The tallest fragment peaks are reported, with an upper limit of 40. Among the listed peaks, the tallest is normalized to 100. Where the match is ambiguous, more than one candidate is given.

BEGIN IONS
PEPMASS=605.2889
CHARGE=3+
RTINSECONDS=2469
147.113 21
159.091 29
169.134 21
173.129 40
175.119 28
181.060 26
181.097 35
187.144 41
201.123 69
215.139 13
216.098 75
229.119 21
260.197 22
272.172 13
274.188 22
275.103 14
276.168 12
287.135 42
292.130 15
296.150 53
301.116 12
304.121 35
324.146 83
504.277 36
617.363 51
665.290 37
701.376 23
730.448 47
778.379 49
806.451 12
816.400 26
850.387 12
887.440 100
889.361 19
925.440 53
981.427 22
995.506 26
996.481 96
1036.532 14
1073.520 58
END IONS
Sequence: YQNGEWTEEQVFRK, 90%
Calculated monoisotopic mass: 1812.8431 Da
Matched intensity: 7%
Cleavages seen: 4 of 13
From protein: Calcyphosine like (CAPSL, F1MV68)
Residues: 195-208
Neutral mass: 1812.845 Da
Stretches of unproven order: Y1-Q2, N3-W6, T7-E8, E9-R13
Assignments: 147.113 -> y1, 159.091 -> W immonium, 275.103 -> b2-NH3, 292.130 -> b2, 806.451 -> y6, 1036.532 -> y8
Probable second peptide in the scan: TSGHSTSSSGPVLLTEVR (3+, m/z 605.65): 175.119 -> y1, 274.188 -> y2, 504.277 -> y4, 617.363 -> y5, 730.448 -> y6, 889.361 -> b10

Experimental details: The sample comes from Bos taurus. Sample conditions: material: anterior pituitary; time: 21 weeks of age. Peptides were produced with trypsin as the protease. Fragment spectra were generated by HCD and measured on Q Exactive HF.